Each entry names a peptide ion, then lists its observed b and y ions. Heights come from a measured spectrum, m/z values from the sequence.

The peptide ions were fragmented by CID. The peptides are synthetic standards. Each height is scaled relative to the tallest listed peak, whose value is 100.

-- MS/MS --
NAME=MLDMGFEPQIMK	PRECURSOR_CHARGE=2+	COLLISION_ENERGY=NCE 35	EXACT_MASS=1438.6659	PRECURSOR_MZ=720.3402
#mass/charge | Int. | Ion
245.132 | 12 | b2
278.153 | 10 | y2
360.159 | 50 | b3
373.199 | 1 | y6²⁺
391.237 | 7 | y3
446.733 | 1 | y7²⁺
475.244 | 1 | y8²⁺
491.199 | 12 | b4
519.296 | 3 | y4
540.764 | 3 | y9²⁺
548.221 | 22 | b5
598.278 | 12 | y10²⁺
616.349 | 84 | y5
654.820 | 9 | y11²⁺
695.289 | 35 | b6
745.391 | 52 | y6
824.332 | 49 | b7
892.460 | 44 | y7
921.384 | 1 | b8
949.481 | 100 | y8
1049.443 | 8 | b9
1080.522 | 34 | y9
1162.527 | 23 | b10
1195.549 | 54 | y10
1293.568 | 13 | b11
1308.633 | 3 | y11

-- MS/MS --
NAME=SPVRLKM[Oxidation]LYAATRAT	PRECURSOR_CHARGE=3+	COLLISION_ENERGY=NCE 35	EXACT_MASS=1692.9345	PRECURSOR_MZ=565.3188
#mass/charge | Int. | Ion
185.092 | 1 | b2
191.103 | 1 | y2
260.148 | 1 | y5²⁺
277.176 | 1 | b5²⁺
284.160 | 2 | b3
341.224 | 2 | b6²⁺
347.204 | 3 | y3
377.198 | 1 | y7²⁺
414.742 | 9 | b7²⁺
433.740 | 1 | y8²⁺
440.262 | 10 | b4
448.251 | 17 | y4
471.284 | 21 | b8²⁺
507.258 | 12 | y9²⁺
519.289 | 49 | y5
552.815 | 44 | b9²⁺
553.346 | 49 | b5
571.305 | 1 | y10²⁺
588.334 | 23 | b10²⁺
590.326 | 100 | y6
623.852 | 8 | b11²⁺
627.847 | 2 | y11²⁺
674.376 | 3 | b12²⁺
681.441 | 30 | b6
705.898 | 6 | y12²⁺
752.427 | 3 | b13²⁺
753.389 | 42 | y7
755.432 | 12 | y13²⁺
787.945 | 4 | b14²⁺
803.958 | 2 | y14²⁺
828.476 | 3 | b7
866.473 | 14 | y8
941.560 | 1 | b8
1013.508 | 3 | y9
1104.623 | 1 | b9
1141.603 | 1 | y10

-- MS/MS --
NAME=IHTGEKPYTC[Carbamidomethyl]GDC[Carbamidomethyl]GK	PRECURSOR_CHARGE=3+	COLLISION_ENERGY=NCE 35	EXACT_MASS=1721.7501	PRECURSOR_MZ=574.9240
#mass/charge | Int. | Ion
204.134 | 1 | y2
205.113 | 1 | b4²⁺
240.100 | 1 | y4²⁺
251.150 | 23 | b2
348.626 | 1 | y6²⁺
352.198 | 4 | b3
364.165 | 9 | y3
399.149 | 1 | y7²⁺
409.219 | 1 | b4
463.740 | 1 | b8²⁺
479.192 | 1 | y4
480.681 | 1 | y8²⁺
514.264 | 1 | b9²⁺
529.208 | 4 | y9²⁺
536.213 | 2 | y5
593.255 | 2 | y10²⁺
594.279 | 2 | b10²⁺
622.790 | 1 | b11²⁺
657.776 | 2 | y11²⁺
666.357 | 1 | b6
680.304 | 5 | b12²⁺
686.287 | 22 | y12²⁺
696.244 | 2 | y6
736.811 | 100 | y13²⁺
760.319 | 1 | b13²⁺
763.410 | 1 | b7
788.830 | 3 | b14²⁺
797.292 | 2 | y7
805.340 | 1 | y14²⁺
926.473 | 1 | b8
960.355 | 1 | y8
1027.521 | 1 | b9
1057.408 | 4 | y9
1185.503 | 1 | y10
1244.573 | 1 | b11
1314.545 | 1 | y11

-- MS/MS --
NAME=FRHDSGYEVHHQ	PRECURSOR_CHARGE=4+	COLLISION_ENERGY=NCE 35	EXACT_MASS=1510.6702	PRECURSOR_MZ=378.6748
#mass/charge | Int. | Ion
141.070 | 1 | y3³⁺
147.076 | 20 | y1
147.750 | 1 | b3³⁺
152.592 | 1 | b2²⁺
174.092 | 1 | y4³⁺
186.092 | 1 | b4³⁺
211.101 | 7 | y3²⁺
217.107 | 1 | y5³⁺
221.121 | 12 | b3²⁺
234.110 | 1 | b6³⁺
260.635 | 75 | y4²⁺
271.461 | 1 | y6³⁺
278.635 | 32 | b4²⁺
284.135 | 9 | y2
288.465 | 2 | b7³⁺
290.468 | 1 | y7³⁺
304.177 | 8 | b2
319.479 | 3 | y8³⁺
322.151 | 21 | b5²⁺
325.156 | 2 | y5²⁺
331.479 | 2 | b8³⁺
350.662 | 5 | b6²⁺
364.502 | 5 | b9³⁺
403.508 | 10 | y10³⁺
406.688 | 6 | y6²⁺
410.188 | 7 | b10³⁺
421.194 | 23 | y3
432.193 | 30 | b7²⁺
435.199 | 26 | y7²⁺
441.236 | 16 | b3
455.874 | 100 | b11³⁺
478.715 | 25 | y8²⁺
496.715 | 73 | b8²⁺
520.263 | 6 | y4
536.228 | 17 | y9²⁺
546.249 | 4 | b9²⁺
556.263 | 3 | b4
614.778 | 26 | b10²⁺
643.295 | 1 | b5
649.305 | 3 | y5
683.308 | 1 | b11²⁺
700.316 | 4 | b6
812.369 | 1 | y6
863.379 | 2 | b7
869.390 | 1 | y7
992.422 | 1 | b8
1091.490 | 1 | b9

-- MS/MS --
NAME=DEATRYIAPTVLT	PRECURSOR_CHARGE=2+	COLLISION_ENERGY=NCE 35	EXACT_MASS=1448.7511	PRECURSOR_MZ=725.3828
#mass/charge | Int. | Ion
233.150 | 3 | y2
245.077 | 1 | b2
316.114 | 1 | b3
332.218 | 1 | y3
368.667 | 1 | b6²⁺
417.162 | 1 | b4
425.209 | 1 | b7²⁺
433.266 | 1 | y4
460.727 | 1 | b8²⁺
509.254 | 1 | b9²⁺
517.306 | 1 | y9²⁺
530.318 | 70 | y5
559.777 | 2 | b10²⁺
573.263 | 5 | b5
601.356 | 49 | y6
603.348 | 1 | y11²⁺
609.312 | 60 | b11²⁺
665.854 | 67 | b12²⁺
714.440 | 2 | y7
736.326 | 3 | b6
849.410 | 60 | b7
877.503 | 2 | y8
920.447 | 100 | b8
1017.500 | 1 | b9
1033.604 | 2 | y9
1118.548 | 3 | b10
1134.652 | 1 | y10
1205.689 | 1 | y11
1217.616 | 26 | b11
1330.700 | 1 | b12

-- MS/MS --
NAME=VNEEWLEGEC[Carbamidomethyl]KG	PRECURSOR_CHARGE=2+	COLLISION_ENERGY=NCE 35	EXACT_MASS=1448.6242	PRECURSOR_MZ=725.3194
#mass/charge | Int. | Ion
204.134 | 1 | y2
214.119 | 4 | b2
340.139 | 1 | y6²⁺
343.161 | 11 | b3
364.165 | 30 | y3
472.204 | 19 | b4
489.721 | 1 | y8²⁺
493.208 | 10 | y4
550.229 | 100 | y5
554.242 | 1 | y9²⁺
618.764 | 6 | y10²⁺
658.283 | 29 | b5
675.785 | 14 | y11²⁺
679.272 | 73 | y6
771.367 | 41 | b6
792.356 | 56 | y7
900.410 | 54 | b7
957.431 | 8 | b8
978.435 | 65 | y8
1086.474 | 26 | b9
1107.478 | 30 | y9
1236.520 | 32 | y10
1246.505 | 16 | b10
1350.563 | 2 | y11

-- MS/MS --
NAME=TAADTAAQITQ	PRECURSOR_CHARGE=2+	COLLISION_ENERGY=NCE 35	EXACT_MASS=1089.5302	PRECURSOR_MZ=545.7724
#mass/charge | Int. | Ion
173.092 | 3 | b2
244.129 | 8 | b3
248.124 | 67 | y2
359.156 | 7 | b4
361.208 | 40 | y3
460.204 | 15 | b5
489.267 | 72 | y4
531.241 | 60 | b6
560.304 | 30 | y5
602.278 | 50 | b7
631.341 | 16 | y6
730.337 | 42 | b8
732.389 | 10 | y7
843.421 | 100 | b9
847.416 | 8 | y8
918.453 | 3 | y9
944.468 | 46 | b10
989.490 | 1 | y10